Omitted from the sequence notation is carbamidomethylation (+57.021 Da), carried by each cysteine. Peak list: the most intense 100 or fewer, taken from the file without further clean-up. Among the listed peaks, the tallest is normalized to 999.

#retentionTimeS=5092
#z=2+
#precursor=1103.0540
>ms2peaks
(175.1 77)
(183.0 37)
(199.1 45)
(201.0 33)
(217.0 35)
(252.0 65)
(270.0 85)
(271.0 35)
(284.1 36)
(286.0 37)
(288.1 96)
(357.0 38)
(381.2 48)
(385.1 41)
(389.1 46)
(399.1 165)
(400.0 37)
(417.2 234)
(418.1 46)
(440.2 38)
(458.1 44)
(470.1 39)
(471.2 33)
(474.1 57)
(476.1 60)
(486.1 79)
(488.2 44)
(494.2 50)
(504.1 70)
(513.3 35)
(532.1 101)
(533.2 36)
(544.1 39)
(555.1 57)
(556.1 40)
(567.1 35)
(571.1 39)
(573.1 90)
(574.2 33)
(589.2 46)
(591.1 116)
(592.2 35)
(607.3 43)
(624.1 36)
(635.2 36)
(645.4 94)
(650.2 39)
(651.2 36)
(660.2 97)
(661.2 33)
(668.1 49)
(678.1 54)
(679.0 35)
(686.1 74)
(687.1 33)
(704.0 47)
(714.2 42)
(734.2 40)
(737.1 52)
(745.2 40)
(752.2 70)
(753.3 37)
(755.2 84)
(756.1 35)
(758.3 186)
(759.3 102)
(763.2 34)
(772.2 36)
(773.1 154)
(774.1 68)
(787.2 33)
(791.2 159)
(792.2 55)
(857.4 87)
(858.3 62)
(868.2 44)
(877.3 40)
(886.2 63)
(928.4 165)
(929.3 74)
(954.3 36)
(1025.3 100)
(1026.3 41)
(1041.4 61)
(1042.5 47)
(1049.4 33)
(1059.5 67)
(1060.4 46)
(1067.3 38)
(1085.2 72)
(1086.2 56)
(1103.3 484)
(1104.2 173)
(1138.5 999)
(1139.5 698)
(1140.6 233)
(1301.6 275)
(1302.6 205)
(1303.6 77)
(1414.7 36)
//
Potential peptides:
1. (ac)-ASSEGDDSLYPIAVLIDELR [99%]
Chemical formula: C96H153N23O36
Calculated mass: 2204.0849 Da
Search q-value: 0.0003
From protein: Phosphatase PP2A regulatory subunit A/Splicing factor 3B subunit 1-like HEAT repeat domain-containing protein (A0A913Y220)
Position in protein: 2-21
Taxon: Exaiptasia diaphana
Neutral mass: 2204.093 Da
Order not shown by the fragments: A1-S2, S3-G5, D7-S8, P11-I12, E18-L19
Ions assigned:
1138.5 → y(10)
1139.5 → y(10) 13C
1301.6 → y(11)
417.2 → y(3)
1302.6 → y(11) 13C
758.3 → y(6)
399.1 → b(4)-H2O or y(3)-H2O
928.4 → y(8)
791.2 → b(8)
773.1 → b(8)-H2O
759.3 → y(6) 13C
532.1 → y(4)
288.1 → y(2) or b(3)
645.4 → y(5)
857.4 → y(7)
270.0 → b(3)-H2O
175.1 → y(1)
686.1 → b(7)-H2O
929.3 → y(8) 13C
774.1 → b(8)-H2O 13C
886.2 → b(9)-H2O
858.3 → y(7) 13C
474.1 → b(5)
792.2 → b(8) 13C
389.1 → a(4)
418.1 → y(3) 13C
589.2 → b(6)
571.1 → b(6)-H2O
1067.3 → b(10)
183.0 → b(2)-H2O
1414.7 → y(12)
533.2 → y(4) 13C
763.2 → a(8)
201.0 → b(2)
687.1 → b(7)-H2O 13C

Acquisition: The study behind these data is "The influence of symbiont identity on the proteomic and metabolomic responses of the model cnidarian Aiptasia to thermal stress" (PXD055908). The sample under study is from Exaiptasia diaphana. The protein sample was treated with trypsin for digestion. These are HCD spectra acquired on Orbitrap Fusion Lumos. The fragment scans are low resolution (about ±0.5 m/z).